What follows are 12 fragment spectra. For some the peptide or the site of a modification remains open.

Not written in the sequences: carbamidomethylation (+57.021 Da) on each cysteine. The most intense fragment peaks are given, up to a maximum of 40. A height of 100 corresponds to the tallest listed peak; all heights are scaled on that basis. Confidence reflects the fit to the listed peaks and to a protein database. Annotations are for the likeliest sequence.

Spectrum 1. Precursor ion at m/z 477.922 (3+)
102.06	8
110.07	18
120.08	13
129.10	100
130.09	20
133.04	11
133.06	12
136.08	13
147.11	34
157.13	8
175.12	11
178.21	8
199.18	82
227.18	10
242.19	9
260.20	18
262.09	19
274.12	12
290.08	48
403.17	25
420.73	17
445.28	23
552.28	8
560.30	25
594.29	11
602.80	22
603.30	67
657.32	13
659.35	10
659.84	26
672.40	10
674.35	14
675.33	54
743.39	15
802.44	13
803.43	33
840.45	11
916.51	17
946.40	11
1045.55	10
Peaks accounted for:
y1 +K	147.11
y2 +I	260.20
y4 +GQ	445.28
y5 +D	560.30
y6 +N[Deamidated]	675.33
y7 +K	803.43
y8 +I	916.51
y9 +E	1045.55
y10++ +C	603.30
y11++ +I	659.84
b2 +LI	227.18
y1-H2O	129.10
y1-NH3	130.09
y2-H2O	242.19
y6-H2O	657.32
y10-H2O++	594.29
a2	199.18
internal CE-CO	262.09
internal IC	274.12
internal CE	290.08
internal ICE	403.17
immonium E	102.06
immonium C(cam)	133.04
Candidates: {"LICEIKN[Deamidated]DGQIK": 0.99}
Stretches of unproven order: G9-Q10

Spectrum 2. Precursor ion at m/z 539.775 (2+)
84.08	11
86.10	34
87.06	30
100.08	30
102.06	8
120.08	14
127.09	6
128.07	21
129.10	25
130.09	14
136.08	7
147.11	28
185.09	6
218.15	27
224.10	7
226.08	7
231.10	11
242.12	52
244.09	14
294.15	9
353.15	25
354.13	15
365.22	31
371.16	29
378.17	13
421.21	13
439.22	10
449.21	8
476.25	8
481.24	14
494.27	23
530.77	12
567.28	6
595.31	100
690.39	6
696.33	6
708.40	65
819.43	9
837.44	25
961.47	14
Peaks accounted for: nothing assigned
Candidates: none found

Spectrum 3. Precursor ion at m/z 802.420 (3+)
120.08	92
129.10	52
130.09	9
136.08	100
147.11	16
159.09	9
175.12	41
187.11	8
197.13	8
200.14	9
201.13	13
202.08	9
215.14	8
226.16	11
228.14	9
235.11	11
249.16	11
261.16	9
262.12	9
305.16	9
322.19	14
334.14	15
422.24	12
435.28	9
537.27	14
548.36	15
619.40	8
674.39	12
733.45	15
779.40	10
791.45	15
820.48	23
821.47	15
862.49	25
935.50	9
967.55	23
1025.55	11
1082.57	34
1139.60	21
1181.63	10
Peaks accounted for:
y1 +R	175.12
y2 +F	322.19
y3 +I	435.28
y4 +L	548.36
y5 +A	619.40
y6 +N	733.45
y7 +S	820.48
y8 +F	967.55
y9 +D	1082.57
y10 +V	1181.63
b2 +KP	226.16
b6	674.39
b7 +F	821.47
b8 +N	935.50
y2-NH3	305.16
internal SV	187.11
internal TL-H2O	197.13
internal NS	202.08
internal TL	215.14
internal SF	235.11
internal LF	261.16
internal FN	262.12
immonium F	120.08
Candidates: {"KPSFTLFNNSSVDFSNALIFR with an M+1 precursor": 0.65, "KPSFTLFNN[Deamidated]SSVDFSNALIFR": 0.20}
Deamidation and a 13C precursor both add about 1 Da.

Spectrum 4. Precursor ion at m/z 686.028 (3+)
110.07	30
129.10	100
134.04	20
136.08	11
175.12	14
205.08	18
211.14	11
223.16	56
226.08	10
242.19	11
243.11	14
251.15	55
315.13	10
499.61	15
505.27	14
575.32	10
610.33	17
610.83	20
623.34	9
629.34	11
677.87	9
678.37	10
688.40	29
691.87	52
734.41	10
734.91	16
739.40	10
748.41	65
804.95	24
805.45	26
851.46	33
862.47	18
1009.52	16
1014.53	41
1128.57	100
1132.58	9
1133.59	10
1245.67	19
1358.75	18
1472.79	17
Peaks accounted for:
y1 +D	134.04
y2 +A	205.08
b2 +HI	251.15
b8	1009.52
b8++	505.27
b10++ +PL	610.33
b11++ +Y	691.87
b12++ +L	748.41
b13++ +L	804.95
y3-H2O	315.13
b12-H2O++	739.40
a2	223.16
internal PL	211.14
internal IK	242.19
internal NQ	243.11
immonium H	110.07
immonium Y	136.08
b10++ 13C	610.83
b13++ 13C	805.45
Candidates: {"HIKDKYSHPLYLLNQAD with an M+1 precursor": 0.85}
Stretches of unproven order: H1-I2, K3-H8, P9-L10, N14-Q15

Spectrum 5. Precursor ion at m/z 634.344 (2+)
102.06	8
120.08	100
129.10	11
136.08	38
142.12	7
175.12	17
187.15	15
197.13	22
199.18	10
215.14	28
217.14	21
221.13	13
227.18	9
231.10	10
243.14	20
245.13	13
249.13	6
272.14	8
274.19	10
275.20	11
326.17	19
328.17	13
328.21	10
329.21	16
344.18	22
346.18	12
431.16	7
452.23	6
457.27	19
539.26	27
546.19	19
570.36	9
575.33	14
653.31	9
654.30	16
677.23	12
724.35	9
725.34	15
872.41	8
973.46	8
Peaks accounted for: nothing assigned
Candidates: not identified

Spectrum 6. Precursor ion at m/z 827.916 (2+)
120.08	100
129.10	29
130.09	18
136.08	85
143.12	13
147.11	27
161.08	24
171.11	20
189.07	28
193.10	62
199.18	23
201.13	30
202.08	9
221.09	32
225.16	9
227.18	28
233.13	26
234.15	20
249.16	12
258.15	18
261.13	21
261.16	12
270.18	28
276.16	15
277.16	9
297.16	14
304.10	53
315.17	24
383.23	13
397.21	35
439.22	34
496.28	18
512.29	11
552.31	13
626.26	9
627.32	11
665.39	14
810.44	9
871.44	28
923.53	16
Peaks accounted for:
y1 +K	147.11
y2 +S	234.15
y3 +Y	397.21
y4 +V	496.28
y7 +NSI	810.44
y8 +L	923.53
b2 +GM	189.07
b3 +D	304.10
y1-H2O	129.10
y1-NH3	130.09
a2	161.08
internal LNS-H2O	297.16
internal LNS	315.17
immonium Y	136.08
Candidates: {"GMDLN[Deamidated]SILNSIVYSK": 0.80, "GMDLNSILNSIVYSK with an M+1 precursor": 0.20}
Deamidation and a 13C precursor both add about 1 Da.

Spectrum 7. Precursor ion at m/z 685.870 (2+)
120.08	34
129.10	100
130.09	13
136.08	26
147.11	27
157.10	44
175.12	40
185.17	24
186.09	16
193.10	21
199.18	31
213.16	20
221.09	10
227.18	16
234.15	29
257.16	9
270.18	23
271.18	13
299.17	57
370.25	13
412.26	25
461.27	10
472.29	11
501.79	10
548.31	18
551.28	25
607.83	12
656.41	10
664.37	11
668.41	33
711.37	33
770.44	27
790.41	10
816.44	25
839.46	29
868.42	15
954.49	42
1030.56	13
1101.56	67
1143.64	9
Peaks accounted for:
y1 +K	147.11
y2 +S	234.15
y4 +NL	461.27
y5 +S	548.31
y6 +Y	711.37
y7 +K	839.46
y8 +D	954.49
y9 +F	1101.56
y9++	551.28
y10++ +I	607.83
y1-H2O	129.10
y1-NH3	130.09
immonium F	120.08
immonium Y	136.08
Candidates: {"[Acetyl]-LIFDKYSNLSK with an M+1 precursor": 0.90}
Stretches of unproven order: N8-L9

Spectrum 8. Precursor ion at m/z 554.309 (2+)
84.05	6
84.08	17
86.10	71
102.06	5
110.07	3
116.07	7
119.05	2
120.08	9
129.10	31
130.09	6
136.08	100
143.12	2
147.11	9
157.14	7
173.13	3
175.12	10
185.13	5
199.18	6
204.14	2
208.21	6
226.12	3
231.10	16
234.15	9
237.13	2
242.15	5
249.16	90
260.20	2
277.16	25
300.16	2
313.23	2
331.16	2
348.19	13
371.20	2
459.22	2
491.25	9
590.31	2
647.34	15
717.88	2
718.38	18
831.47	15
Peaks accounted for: nothing assigned
Candidates: unassigned

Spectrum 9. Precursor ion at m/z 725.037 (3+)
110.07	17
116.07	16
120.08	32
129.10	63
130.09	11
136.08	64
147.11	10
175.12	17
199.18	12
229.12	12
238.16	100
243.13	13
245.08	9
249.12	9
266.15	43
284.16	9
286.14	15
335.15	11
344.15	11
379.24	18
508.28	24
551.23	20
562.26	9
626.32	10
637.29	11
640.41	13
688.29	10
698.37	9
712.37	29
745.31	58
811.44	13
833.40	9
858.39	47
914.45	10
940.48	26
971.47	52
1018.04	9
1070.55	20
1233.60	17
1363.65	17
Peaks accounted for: nothing assigned
Candidates: unknown

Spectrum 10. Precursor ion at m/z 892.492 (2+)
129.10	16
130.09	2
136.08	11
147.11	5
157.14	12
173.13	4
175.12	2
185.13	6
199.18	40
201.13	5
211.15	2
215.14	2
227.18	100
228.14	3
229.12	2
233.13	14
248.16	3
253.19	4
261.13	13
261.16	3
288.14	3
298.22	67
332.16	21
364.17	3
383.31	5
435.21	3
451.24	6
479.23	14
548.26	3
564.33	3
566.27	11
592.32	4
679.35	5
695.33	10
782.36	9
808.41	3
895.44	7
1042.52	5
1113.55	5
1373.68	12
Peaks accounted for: nothing assigned
Candidates: no confident match

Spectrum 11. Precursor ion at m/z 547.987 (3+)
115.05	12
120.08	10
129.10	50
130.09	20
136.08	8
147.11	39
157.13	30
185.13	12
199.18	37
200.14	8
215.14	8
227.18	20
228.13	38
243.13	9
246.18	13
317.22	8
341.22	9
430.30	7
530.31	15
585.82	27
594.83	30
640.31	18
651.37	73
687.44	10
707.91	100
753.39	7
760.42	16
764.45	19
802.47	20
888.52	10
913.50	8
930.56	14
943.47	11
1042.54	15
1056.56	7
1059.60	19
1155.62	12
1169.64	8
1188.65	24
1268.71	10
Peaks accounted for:
y1 +K	147.11
y2 +V	246.18
y3 +A	317.22
y4 +L	430.30
y6 +KE	687.44
y7 +D	802.47
y8 +K	930.56
y9 +E	1059.60
y9++	530.31
y10 +E	1188.65
y10++	594.83
y11++ +I	651.37
y12++ +L	707.91
y13++ +I	764.45
y1-H2O	129.10
y1-NH3	130.09
y10-H2O++	585.82
internal LA-CO	157.13
internal LA	185.13
internal IL-CO	199.18
internal IE-CO	215.14
internal IL	227.18
internal IE	243.13
Candidates: {"[Acetyl]-AILIEEKDKELAVK with an M+1 precursor": 0.99}
Stretches of unproven order: K9-E10

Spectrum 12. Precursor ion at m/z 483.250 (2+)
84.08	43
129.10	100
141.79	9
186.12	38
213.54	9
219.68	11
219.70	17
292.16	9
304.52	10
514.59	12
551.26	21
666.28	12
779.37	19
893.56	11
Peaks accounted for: nothing assigned
Candidates: unknown

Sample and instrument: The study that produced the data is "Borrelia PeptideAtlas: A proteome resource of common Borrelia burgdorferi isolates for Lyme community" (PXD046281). Sample species: Borreliella burgdorferi. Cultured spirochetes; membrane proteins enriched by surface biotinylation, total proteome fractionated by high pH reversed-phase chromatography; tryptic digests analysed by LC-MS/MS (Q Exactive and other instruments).